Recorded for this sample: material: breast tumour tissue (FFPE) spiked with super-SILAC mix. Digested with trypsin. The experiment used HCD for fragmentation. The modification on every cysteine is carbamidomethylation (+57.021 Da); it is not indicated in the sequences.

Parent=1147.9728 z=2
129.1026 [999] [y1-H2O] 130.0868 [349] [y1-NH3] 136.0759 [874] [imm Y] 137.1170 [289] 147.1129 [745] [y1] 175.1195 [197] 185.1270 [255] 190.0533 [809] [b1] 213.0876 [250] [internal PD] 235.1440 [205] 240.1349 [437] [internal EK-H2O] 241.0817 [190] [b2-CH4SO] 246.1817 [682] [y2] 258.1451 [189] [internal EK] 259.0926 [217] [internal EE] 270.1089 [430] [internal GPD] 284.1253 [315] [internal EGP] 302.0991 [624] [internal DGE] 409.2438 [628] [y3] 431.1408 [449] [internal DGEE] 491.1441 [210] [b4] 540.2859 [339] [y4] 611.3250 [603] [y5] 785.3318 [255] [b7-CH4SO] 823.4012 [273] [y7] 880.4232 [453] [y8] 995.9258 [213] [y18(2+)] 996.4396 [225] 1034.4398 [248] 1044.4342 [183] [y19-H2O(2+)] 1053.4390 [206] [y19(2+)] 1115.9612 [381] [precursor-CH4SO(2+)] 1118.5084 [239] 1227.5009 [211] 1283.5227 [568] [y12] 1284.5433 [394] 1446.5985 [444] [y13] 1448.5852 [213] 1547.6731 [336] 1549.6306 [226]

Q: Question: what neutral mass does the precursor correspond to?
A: First m/z − 1.00728, then × 2: 2293.931 Da.

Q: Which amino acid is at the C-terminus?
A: Lysine, K.

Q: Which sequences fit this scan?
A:
1. [Acetyl]-M[Oxidation]DGEEKTYGGCEGPDAMYVK, 99%

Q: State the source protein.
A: Elongin-C (ELOC, Q15369), residues 1 to 20.

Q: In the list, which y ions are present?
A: y1, y2, y3, y4, y5, y7, y8, y12, y13, y18 and y19.

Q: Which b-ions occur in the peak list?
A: b1 and b4.